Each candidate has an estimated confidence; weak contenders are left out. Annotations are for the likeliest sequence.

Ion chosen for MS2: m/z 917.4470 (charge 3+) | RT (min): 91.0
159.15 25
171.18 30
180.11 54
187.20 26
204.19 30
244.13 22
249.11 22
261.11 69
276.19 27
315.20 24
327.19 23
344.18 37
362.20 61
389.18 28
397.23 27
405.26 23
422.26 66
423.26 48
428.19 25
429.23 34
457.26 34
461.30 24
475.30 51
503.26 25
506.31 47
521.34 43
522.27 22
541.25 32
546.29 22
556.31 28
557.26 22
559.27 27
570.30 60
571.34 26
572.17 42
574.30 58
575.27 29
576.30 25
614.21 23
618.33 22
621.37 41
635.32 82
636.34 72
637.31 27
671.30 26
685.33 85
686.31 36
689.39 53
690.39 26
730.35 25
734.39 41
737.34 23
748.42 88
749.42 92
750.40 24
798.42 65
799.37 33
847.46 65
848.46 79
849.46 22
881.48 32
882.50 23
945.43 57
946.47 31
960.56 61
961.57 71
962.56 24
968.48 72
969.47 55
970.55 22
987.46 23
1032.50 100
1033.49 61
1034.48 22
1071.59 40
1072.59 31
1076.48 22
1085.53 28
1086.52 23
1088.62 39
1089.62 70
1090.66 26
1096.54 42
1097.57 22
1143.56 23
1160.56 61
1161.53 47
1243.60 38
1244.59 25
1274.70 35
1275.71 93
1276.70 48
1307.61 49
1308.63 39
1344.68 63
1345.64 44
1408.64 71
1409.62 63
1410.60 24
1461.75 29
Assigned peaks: y(2) (276.19), y(3) (423.26), y(4) (570.30), y(5) (685.33), y(6) (798.42), y(7) (945.43), y(8) (1032.50), y(9) (1160.56), y(10) (1307.61), y(11) (1408.64), b(2) (261.11), b(3) (362.20), b(4) (475.30), b(5) (574.30), b(6) (689.39), b(10) (1085.53), b(12) (1243.60), y(3)-H2O (405.26), y(9)-NH3 (1143.56), b(3)-H2O (344.18), b(4)-H2O (457.26), b(5)-H2O (556.31), y(4) M+1 (571.34), b(5) M+1 (575.27), y(5) M+1 (686.31), b(6) M+1 (690.39), y(6) M+1 (799.37), y(7) M+1 (946.47), b(10) M+1 (1086.52), y(9) M+1 (1161.53), b(12) M+1 (1244.59), y(10) M+1 (1308.63), y(11) M+1 (1409.62)
Top hit: IM[Oxidation]TLVDPNGQGTVTFQSFIDFM[Oxidation]TR - almost certain
Elemental formula: C121H188N30O39S2
Mass error: +3.6 ppm
From protein: Alpha-actinin-2 (ACTN2, P35609)
Taxon: Homo sapiens
Order not shown by the fragments: I1-M2, P7-Q10, G11-T12, T23-R24

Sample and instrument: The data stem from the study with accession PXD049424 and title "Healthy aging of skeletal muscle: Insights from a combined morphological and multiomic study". Taxon: Homo sapiens. Sample details: material: skeletal muscle biopsy; clinical group: healthy (no neuromuscular disorder); extract: whole tissue protein lysate, tryptic digest. The protease here was trypsin. Instrument = Orbitrap Fusion Lumos; fragmentation = HCD. The fragment scans are low resolution (about ±0.5 m/z).